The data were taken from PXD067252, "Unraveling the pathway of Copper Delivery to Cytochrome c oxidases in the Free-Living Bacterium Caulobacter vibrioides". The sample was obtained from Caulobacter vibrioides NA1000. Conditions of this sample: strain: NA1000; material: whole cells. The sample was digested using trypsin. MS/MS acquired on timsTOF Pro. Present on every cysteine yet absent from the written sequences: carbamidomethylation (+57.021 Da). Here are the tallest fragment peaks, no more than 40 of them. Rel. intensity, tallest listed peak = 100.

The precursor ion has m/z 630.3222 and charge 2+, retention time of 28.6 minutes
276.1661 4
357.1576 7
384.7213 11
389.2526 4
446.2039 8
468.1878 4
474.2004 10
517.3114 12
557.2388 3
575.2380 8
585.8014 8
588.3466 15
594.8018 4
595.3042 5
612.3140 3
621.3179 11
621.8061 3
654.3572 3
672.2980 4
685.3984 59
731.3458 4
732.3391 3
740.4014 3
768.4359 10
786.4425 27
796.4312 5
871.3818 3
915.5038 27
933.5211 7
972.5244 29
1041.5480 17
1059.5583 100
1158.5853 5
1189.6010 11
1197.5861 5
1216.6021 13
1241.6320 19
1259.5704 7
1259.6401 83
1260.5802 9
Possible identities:
* AESGFT[-18.0106]PAQITR | likely
Precursor neutral mass: 1258.630 Da
Annotated peaks:
mz,ion
276.1661,y2
384.7213,y7^2
389.2526,y3
474.2004,b5-H2O
517.3114,y4
557.2388,b6-H2O
585.8014,y11-H2O^2
588.3466,y5
594.8018,y11^2
595.3042,y11^2 isotope
621.3179,precursor-H2O^2
621.8061,precursor-NH3^2
672.2980,b7
685.3984,y6
768.4359,y7
915.5038,y8
972.5244,y9
1041.5480,y10-H2O
1059.5583,y10
1259.6401,precursor